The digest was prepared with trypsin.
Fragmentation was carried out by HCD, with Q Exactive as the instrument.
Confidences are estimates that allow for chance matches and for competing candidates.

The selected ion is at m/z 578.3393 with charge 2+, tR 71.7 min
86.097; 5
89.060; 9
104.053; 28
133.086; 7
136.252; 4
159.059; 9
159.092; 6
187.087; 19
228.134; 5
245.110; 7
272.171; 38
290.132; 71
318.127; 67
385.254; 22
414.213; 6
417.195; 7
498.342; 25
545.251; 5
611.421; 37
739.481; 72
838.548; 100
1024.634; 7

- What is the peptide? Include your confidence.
  MWVQLLIPR
Confidence: 99%
Alternatives: none

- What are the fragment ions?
  272.171 y2, 385.254 y3, 498.342 y4, 611.421 y5, 739.481 y6, 838.548 y7, 1024.634 y8, 318.127 b2, 417.195 b3, 545.251 b4, 290.132 a2, 228.134 VQ internal, 414.213 WVQ internal, 86.097 Imm-L/I, 104.053 Imm-M, 159.092 Imm-W